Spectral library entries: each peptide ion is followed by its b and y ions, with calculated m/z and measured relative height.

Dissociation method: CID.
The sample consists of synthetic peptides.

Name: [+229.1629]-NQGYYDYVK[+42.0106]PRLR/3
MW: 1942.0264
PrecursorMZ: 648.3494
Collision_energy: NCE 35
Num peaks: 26
271.182 4 y4^2
288.203 2 y2
344.213 3 b1
356.235 4 y5^2
405.769 4 y6^2
444.304 1 y3
472.272 4 b2
487.301 100 y7^2
529.293 9 b3
541.357 12 y4
544.814 1 y8^2
692.357 16 b4
711.462 6 y5
736.388 8 y11^2
750.372 1 b10^2
800.418 4 y12^2
810.531 2 y6
828.423 12 b11^2
855.420 4 b5
884.965 14 b12^2
970.447 64 b6
973.594 5 y7
1133.510 6 b7
1232.578 3 b8
1251.684 1 y9
1402.684 2 b9

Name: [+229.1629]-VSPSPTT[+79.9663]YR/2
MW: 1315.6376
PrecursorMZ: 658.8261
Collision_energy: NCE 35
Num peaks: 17
329.239 17 b1
338.182 100 y2
359.152 2 y5^2
416.271 23 b2
451.194 1 y7^2
494.710 2 y8^2
513.323 5 b3
519.196 2 y3
620.244 10 y4
697.408 2 b5
717.297 10 y5
798.456 4 b6
804.329 9 y6
901.382 13 y7
979.470 3 b7
988.414 10 y8
1142.533 8 b8

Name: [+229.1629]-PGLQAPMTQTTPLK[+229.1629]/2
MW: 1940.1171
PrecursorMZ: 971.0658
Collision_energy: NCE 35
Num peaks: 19
376.276 42 y1
384.244 8 b2
497.328 25 b3
586.413 83 y3
625.387 83 b4
687.460 17 y4
696.424 75 b5
788.508 17 y5
916.567 25 y6
924.517 17 b7
1017.614 8 y7
1025.565 8 b8
1153.624 8 b9
1245.707 100 y9
1254.671 17 b10
1316.745 33 y10
1355.719 33 b11
1444.803 8 y11
1565.856 17 b13

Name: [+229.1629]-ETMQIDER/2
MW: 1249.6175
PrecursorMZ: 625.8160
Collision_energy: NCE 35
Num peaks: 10
304.162 58 y2
359.213 3 b1
460.260 3 b2
591.301 3 b3
719.360 6 b4
791.372 2 y6
832.444 6 b5
892.419 4 y7
947.471 100 b6
1076.513 6 b7

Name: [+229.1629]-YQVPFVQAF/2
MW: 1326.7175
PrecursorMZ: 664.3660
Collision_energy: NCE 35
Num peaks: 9
237.123 7 y2
365.182 20 y3
464.250 7 y4
611.319 7 y5
620.361 100 b3
708.372 67 y6
864.482 20 b5
963.550 53 b6
1091.609 23 b7